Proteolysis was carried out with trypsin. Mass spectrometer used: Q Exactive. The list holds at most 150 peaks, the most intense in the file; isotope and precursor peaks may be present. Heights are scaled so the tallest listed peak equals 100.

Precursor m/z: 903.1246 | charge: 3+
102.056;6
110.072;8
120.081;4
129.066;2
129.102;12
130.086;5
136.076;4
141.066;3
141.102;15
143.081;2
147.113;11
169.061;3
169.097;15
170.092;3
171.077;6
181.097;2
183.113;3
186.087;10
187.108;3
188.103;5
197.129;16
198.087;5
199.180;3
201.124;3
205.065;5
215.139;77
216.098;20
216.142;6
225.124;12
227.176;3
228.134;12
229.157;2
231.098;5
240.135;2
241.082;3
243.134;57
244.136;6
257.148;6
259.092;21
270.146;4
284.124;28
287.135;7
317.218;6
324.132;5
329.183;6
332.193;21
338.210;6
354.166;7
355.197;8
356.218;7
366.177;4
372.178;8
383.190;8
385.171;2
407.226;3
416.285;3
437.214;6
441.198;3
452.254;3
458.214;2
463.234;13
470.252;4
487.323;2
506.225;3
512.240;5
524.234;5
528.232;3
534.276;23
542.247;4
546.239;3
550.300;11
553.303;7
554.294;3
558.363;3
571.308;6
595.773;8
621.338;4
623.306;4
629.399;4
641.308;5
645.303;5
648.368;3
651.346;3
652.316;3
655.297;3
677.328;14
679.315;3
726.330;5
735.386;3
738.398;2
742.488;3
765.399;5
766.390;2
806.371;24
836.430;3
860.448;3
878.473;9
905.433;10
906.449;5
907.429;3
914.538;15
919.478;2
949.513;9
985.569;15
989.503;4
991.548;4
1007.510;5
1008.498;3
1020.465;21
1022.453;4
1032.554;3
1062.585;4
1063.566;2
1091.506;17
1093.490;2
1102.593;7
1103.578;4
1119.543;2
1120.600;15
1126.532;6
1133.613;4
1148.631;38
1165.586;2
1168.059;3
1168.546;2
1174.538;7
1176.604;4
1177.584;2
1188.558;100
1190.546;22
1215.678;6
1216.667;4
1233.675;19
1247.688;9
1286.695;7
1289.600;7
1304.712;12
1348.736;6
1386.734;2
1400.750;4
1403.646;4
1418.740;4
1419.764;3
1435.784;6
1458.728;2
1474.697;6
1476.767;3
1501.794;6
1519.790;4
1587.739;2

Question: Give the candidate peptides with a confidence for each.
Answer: ELLNTLADHLLANTPADVEE(me)AMGQK (90%)

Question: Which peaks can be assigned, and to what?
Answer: 147.113 = y1; 332.193 = y3; 463.234 = y4; 534.276 = y5; 677.328 = y6; 806.371 = y7; 905.433 = y8; 1020.465 = y9; 1091.506 = y10; 1188.558 = y11; 1289.600 = y12; 645.303 = y12++; 1403.646 = y13; 1474.697 = y14; 1119.543 = y21++; 243.134 = b2; 356.218 = b3; 571.308 = b5; 1007.510 = b9; 1120.600 = b10; 1233.675 = b11; 1304.712 = b12; 1519.790 = b14; 129.102 = y1-H2O; 130.086 = y1-NH3; 1168.059 = y22-NH3++; 225.124 = b2-H2O; 338.210 = b3-H2O; 452.254 = b4-H2O; 553.303 = b5-H2O; 738.398 = b7-NH3; 989.503 = b9-H2O; 1102.593 = b10-H2O; 1103.578 = b10-NH3; 1215.678 = b11-H2O; 1286.695 = b12-H2O; 1400.750 = b13-H2O; 1501.794 = b14-H2O; 102.056 = a1; 215.139 = a2; 141.102 = internal-PA-CO; 169.097 = internal-PA; 186.087 = internal-AN; 188.103 = internal-NT-CO; 198.087 = internal-NT-H2O; 199.180 = internal-LL-CO; 216.098 = internal-NT; 227.176 = internal-LL; 228.134 = internal-LN; 270.146 = internal-TPA; 284.124 = internal-PAD; 287.135 = internal-ANT; 324.132 = internal-ADH; 329.183 = internal-LNT; 354.166 = internal-VEE(me)-H2O; 366.177 = internal-DHL; 372.178 = internal-VEE(me); 383.190 = internal-PADV; 385.171 = internal-TPAD; 437.214 = internal-LADH; 655.297 = internal-PADVEE(me); 110.072 = immonium H; 216.142 = a2 isotope; 244.136 = b2 isotope

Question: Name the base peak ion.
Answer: The signal at m/z 1188.558 corresponds to y11, namely the last 11 residues (PADVEEAMGQK), charge 1+.

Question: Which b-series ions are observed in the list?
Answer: b2, b3, b5, b9, b10, b11, b12 and b14.

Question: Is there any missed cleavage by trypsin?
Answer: The peptide contains none.